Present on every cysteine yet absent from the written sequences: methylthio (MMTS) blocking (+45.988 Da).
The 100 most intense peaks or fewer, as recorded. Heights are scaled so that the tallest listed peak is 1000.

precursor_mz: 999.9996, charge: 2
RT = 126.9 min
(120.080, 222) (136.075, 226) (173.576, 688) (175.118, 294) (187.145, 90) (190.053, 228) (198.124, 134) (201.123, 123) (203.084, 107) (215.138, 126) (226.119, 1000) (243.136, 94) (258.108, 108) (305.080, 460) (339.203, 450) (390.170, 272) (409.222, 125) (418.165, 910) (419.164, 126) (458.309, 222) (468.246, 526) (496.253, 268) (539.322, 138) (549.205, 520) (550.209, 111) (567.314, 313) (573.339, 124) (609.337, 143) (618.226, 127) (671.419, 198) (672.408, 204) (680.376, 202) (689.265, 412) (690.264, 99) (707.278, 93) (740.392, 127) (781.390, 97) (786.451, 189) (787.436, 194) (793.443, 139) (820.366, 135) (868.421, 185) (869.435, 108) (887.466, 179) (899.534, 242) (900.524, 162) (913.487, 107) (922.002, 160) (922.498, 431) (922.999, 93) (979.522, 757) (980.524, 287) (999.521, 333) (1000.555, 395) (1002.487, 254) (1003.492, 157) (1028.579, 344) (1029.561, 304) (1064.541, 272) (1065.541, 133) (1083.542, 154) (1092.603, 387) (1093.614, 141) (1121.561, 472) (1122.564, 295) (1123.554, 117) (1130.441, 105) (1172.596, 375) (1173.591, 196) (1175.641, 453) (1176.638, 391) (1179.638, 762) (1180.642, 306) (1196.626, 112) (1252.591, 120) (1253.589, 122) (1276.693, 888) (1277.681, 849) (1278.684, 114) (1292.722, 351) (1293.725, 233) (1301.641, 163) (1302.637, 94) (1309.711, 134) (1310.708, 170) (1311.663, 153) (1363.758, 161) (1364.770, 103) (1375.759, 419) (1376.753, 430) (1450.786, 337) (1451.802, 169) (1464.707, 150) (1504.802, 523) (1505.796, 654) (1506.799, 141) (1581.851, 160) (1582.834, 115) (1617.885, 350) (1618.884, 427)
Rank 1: (+42.01)-M(+15.99)DLMSALSLGELALSFSR
Conf.: very high
Modifications: acetylation on the N-terminus and oxidation on M1
Error: +2.2 ppm
Bonds covered: 15 of 17
Organism: Mus musculus
Precursor neutral mass: 1997.985 Da
Order not fixed by the main ion series: E11-L12, F16-S17
Annotation:
Imm-F: 120.080
y1: 175.118
b1: 190.053
b2: 305.080
a3: 390.170
y3: 409.222
b3: 418.165
y4: 496.253
b4: 549.205
b4 13C: 550.209
y5: 609.337
b5-H2O: 618.226
y6: 680.376
b6-H2O: 689.265
b6-H2O 13C: 690.264
b6: 707.278
b7: 820.366
y8: 922.498
y9: 979.522
y9 13C: 980.524
y10: 1092.603
y10 13C: 1093.614
y11: 1179.638
y11 13C: 1180.642
y12: 1292.722
y12 13C: 1293.725
y13: 1363.758
y13 13C: 1364.770
y14: 1450.786
y15: 1581.851
Looks chimeric with: GVPQIEVTFEIDVNGILR (2+), giving y4 458.309, y6 671.419, y7 786.451, y8 899.534, y9 1028.579, y10 1175.641, y11 1276.693, y12 1375.759, y13 1504.802, y14 1617.885

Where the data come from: Sample species: Mus musculus. The study compares the lacrimal gland proteome of a mouse model of Sjögren's disease and aqueous-deficient dry eye with wild-type control mice. Lacrimal glands from 38-week-old male NOD-derived NOR/LtJ mice and age- and sex-matched BALB/c controls were analysed by label-free quantitative proteomics. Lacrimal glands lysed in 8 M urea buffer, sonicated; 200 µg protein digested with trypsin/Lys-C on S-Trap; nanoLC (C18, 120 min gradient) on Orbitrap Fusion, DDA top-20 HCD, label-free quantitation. Conditions of this sample: material: lacrimal gland; strain: NOR/LtJ (NOD-derived); health: Sjögren's disease model (dry eye); time: 38 weeks of age; extract: urea lysate, S-Trap tryptic digest. The digest was prepared with trypsin. These are HCD spectra acquired on Orbitrap Fusion ETD.